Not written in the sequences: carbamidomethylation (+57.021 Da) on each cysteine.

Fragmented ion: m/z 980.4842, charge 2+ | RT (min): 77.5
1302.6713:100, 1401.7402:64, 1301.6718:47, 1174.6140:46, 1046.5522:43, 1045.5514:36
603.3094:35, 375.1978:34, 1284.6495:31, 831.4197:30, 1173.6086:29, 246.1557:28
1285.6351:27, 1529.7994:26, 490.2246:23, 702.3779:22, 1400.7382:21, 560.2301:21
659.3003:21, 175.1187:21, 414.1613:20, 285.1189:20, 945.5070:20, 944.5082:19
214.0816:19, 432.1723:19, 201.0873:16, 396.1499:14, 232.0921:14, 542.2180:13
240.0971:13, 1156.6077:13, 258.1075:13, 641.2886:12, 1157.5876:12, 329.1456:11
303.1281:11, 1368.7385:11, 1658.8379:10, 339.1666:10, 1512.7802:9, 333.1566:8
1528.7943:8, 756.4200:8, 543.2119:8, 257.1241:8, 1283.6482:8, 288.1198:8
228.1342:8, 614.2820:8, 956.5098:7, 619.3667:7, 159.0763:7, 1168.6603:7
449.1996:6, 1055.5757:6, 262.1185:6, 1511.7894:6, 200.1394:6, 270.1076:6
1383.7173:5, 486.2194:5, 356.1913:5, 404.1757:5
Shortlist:
1. SGSAEQVQQTIEVLDEAR	99%
Monoisotopic mass: 1958.9545 Da | Bonds covered: 15 of 17 | Measured neutral mass: 1958.954 Da | Order taken from the database: S1-S3
What each peak is:
int SA: 159.0763
y1+: 175.1187
int QV-CO: 200.1394
int AE: 201.0873
b3-H2O+: 214.0816
int QV: 228.1342
b3+: 232.0921
int EQ-H2O: 240.0971
y2+: 246.1557
int QQ: 257.1241
int EQ: 258.1075
int SAE-H2O: 270.1076
b4-H2O+: 285.1189
int SAE: 288.1198
b4+: 303.1281
int AEQ: 329.1456
int QVQ: 356.1913
y3+: 375.1978
a5+: 404.1757
b5-H2O+: 414.1613
b5+: 432.1723
y4+: 490.2246
b6-H2O+: 542.2180
b6+: 560.2301
y5+: 603.3094
b7-H2O+: 641.2886
b7+: 659.3003
y6+: 702.3779
y7+: 831.4197
y8+: 944.5082
y8+ isotope: 945.5070
y9+: 1045.5514
y9+ isotope: 1046.5522
y10+: 1173.6086
y11-H2O+: 1283.6482
y11-NH3+: 1284.6495
y11+: 1301.6718
y12-NH3+: 1383.7173
y12+: 1400.7382
y13+: 1528.7943

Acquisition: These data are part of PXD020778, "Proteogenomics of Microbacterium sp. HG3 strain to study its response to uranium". This one is from Microbacterium sp. Conditions of this sample: strain: HG3. The digest was prepared with trypsin. What were the spectra measured on? Q Exactive HF.